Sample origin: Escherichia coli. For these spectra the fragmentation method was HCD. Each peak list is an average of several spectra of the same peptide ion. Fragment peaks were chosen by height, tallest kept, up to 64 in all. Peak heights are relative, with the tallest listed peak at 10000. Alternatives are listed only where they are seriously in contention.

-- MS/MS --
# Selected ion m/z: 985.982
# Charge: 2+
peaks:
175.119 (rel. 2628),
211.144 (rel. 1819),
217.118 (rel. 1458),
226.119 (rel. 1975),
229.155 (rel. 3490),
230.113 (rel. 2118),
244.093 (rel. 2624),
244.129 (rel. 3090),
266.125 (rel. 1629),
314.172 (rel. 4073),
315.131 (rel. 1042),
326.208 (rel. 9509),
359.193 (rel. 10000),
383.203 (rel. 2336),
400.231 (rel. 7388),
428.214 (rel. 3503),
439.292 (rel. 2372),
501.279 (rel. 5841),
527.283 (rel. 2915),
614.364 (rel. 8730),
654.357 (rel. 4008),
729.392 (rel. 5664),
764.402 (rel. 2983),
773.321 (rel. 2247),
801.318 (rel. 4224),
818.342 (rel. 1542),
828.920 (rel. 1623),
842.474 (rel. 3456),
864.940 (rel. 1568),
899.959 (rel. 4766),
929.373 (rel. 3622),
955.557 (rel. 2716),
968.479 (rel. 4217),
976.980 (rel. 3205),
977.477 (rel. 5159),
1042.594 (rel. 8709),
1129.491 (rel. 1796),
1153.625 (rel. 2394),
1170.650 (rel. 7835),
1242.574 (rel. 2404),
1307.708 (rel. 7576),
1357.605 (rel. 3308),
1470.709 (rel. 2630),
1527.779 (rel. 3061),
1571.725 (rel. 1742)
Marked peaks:
  175.119 y1+ +R
  400.231 y3+ +PQ
  501.279 y4+ +T
  614.364 y5+ +I
  729.392 y6+ +D
  842.474 y7+ +I
  955.557 y8+ +L
  1042.594 y9+ +S
  1170.650 y10+ +Q
  1307.708 y11+ +H
  654.357 y11++
  1527.779 y13+ +GY
  764.402 y13++
  828.920 y14++ +E
  899.959 y16++ +AA
  244.093 b3+ +GDA
  315.131 b4+ +A
  801.318 b8+
  929.373 b9+ +Q
  1129.491 b11+ +SL
  1242.574 b12+ +I
  1357.605 b13+ +D
  1571.725 b15+ +IT
  383.203 y3-NH3+
  1153.625 y10-NH3+
  773.321 a8+
  976.980 prec-H2O++
  977.477 prec-NH3++
  226.119 int(PQ)
  266.125 int(HQ)
Proposed sequence: GDAAEGYHQSLIDITPQR
Match probability: 99%
Elemental formula: C84H131N25O30
Calculated monoisotopic mass: 1969.9494 Da
Matched intensity: 68%
Backbone bonds with an ion: 14 of 17
Protein: Lipopolysaccharide heptosyltransferase 2 (waaF, P37692)
Taxon: Escherichia coli
Residues whose order the peaks leave open: G1-D2, G6-Y7, P16-Q17